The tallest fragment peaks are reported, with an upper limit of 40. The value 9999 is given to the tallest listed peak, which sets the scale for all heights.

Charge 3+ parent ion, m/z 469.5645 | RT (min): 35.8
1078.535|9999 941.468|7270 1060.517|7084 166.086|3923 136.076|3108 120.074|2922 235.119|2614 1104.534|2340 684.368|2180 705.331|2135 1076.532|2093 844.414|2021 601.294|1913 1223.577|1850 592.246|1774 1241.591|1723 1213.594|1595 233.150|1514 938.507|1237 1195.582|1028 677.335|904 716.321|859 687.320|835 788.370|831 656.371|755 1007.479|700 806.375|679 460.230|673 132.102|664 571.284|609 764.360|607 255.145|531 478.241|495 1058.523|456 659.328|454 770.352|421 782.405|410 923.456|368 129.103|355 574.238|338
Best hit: HPKDIRESDYF
Conf.: 0.90
Modified residues: none
Chemical formula: C63H91N17O20
Monoisotopic mass: 1405.6626 Da
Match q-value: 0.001
Protein's organism: Homo sapiens
Identified fragments: [(136.076, "Y immonium"), (166.086, "y1"), (235.119, "b2"), (460.230, "b4-H2O"), (478.241, "b4"), (1060.517, "b9-H2O"), (1078.535, "b9"), (1213.594, "a10"), (1223.577, "b10-H2O"), (1241.591, "b10")]

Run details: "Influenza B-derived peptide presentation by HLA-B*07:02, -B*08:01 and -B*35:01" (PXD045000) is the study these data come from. The sample was prepared from Homo sapiens. Sample conditions: strain: C1R.B*35:01; material: B-lymphoblastoid cells; genotype: transfected with HLA-B*35:01; treatment: uninfected; extract: HLA class I peptides immunopurified with W6/32 antibody; fraction: pool 6. Peptides analyzed as is, no protease digest. MS used: Q Exactive.